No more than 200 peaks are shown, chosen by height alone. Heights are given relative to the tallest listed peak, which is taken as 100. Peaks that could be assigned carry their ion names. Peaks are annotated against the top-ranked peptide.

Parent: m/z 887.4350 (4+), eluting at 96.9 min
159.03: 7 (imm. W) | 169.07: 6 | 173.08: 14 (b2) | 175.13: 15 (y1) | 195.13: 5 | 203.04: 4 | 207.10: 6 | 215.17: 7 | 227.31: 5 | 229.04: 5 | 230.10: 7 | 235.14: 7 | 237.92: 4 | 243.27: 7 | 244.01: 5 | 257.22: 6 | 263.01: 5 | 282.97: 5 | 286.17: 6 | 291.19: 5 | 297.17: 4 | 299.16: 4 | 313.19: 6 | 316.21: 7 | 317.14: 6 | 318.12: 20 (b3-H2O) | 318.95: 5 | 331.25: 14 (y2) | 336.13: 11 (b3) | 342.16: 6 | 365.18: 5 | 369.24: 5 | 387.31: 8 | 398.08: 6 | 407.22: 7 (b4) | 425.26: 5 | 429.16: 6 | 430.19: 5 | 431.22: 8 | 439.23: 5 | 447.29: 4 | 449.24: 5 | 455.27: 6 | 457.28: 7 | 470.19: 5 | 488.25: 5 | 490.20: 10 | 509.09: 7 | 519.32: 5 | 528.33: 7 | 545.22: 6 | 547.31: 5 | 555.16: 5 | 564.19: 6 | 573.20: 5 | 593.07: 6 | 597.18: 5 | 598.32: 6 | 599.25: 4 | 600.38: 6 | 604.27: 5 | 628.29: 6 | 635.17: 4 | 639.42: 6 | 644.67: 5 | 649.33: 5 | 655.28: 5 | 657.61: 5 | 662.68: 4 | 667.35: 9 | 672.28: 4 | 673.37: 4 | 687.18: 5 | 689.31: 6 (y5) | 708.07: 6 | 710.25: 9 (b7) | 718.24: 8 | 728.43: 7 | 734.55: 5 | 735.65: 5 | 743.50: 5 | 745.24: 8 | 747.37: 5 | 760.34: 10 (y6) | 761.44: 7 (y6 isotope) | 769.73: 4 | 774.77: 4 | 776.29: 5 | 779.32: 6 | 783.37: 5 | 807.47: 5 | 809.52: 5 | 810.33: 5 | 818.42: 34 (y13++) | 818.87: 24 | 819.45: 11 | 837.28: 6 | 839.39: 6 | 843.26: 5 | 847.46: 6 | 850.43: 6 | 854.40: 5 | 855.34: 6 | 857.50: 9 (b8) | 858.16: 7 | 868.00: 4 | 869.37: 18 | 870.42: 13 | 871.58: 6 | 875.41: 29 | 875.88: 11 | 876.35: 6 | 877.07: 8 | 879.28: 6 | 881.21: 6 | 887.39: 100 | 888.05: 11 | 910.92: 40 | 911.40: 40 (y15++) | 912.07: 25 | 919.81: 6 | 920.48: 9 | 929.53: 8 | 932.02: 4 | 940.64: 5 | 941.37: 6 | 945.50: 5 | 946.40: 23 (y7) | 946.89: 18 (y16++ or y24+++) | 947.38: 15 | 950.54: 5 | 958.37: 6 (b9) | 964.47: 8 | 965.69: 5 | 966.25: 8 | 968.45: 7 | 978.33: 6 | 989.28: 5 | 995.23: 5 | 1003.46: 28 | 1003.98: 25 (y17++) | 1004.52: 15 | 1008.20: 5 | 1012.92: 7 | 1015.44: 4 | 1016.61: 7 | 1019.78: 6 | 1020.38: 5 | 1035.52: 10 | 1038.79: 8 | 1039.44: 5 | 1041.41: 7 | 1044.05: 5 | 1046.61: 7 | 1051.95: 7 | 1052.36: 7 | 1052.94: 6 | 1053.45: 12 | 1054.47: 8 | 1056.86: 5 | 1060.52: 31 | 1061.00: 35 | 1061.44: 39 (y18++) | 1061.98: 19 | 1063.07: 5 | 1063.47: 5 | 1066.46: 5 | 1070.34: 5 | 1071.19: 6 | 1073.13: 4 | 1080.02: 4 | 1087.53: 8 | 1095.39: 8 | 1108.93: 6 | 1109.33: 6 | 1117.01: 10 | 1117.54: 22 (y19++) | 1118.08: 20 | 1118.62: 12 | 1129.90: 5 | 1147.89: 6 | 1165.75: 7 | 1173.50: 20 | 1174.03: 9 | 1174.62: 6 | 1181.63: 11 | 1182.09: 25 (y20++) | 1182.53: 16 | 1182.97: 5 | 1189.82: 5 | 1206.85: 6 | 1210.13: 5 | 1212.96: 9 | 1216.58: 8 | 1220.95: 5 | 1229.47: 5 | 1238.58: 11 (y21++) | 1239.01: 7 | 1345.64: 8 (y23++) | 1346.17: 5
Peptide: ATYATSDFTLLELNNAAN(+0.98)PAFNLFWAGWDRR
Confidence in the match: possible, 40%
Other contenders: ATYATSDFTLLELNNAANPAFN(+0.98)LFWAGWDRR [unlikely, 30%]; ATYATSDFTLLELN(+0.98)NAANPAFNLFWAGWDRR [unlikely, 10%]; ATYATSDFTLLELNN(+0.98)AANPAFNLFWAGWDRR [unlikely, 5%]
The doubt is over which residue is modified.
From protein: Protease 1 (P15636); Position in protein: 312-342; Species: Achromobacter lyticus

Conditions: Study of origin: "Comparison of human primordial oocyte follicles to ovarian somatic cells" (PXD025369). The sample is from Homo sapiens. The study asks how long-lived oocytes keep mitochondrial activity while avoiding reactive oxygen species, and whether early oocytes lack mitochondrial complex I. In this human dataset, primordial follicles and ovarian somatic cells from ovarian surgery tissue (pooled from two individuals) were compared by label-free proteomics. Sample conditions: clinical group: ovarian surgery patients. The sample was digested using trypsin. The instrument in this experiment was Orbitrap Eclipse; ions were fragmented by HCD. MS2 resolution: low (0.5 m/z tolerance).